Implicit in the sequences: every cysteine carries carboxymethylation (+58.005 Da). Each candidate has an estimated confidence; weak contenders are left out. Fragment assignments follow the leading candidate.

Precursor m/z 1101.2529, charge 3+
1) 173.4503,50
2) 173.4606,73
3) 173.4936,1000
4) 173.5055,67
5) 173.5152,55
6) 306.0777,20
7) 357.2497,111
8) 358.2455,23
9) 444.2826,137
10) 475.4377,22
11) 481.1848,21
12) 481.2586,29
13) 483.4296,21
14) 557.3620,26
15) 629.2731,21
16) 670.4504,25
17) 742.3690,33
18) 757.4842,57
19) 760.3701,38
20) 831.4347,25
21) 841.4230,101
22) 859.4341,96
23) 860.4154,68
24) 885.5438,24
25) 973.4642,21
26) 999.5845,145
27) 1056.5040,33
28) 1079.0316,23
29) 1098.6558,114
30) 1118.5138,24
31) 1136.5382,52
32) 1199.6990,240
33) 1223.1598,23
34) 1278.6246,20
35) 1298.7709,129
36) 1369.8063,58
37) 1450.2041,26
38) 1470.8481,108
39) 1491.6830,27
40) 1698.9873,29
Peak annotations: 357.2497 is y3 +PLK; 444.2826 is y4 +S; 557.3620 is y5 +L; 670.4504 is y6 +L; 757.4842 is y7 +S; 885.5438 is y8 +Q; 999.5845 is y9 +N; 1098.6558 is y10 +V; 1199.6990 is y11 +T; 1298.7709 is y12 +V; 1369.8063 is y13 +A; 1470.8481 is y14 +T; 760.3701 is b9; 859.4341 is b10 +V; 973.4642 is b12 +GG; 1136.5382 is b13 +Y; 1491.6830 is b18; 629.2731 is b8-H2O; 841.4230 is b10-H2O; 831.4347 is a10
Sequences that fit:
* GGLGSGMSLVGGYGGPSGLGGITAVTVNQSLLSPLK, 0.90
Mods: none
Share of listed intensity explained: 48%
Cleavages seen: 17 of 35

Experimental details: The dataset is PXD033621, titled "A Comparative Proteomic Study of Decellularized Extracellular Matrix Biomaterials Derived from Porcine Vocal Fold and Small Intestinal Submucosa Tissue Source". The sample was prepared from Sus scrofa. Experimental condition: material: vocal fold; treatment: decellularized. The protease here was trypsin. Data were collected on Orbitrap Fusion.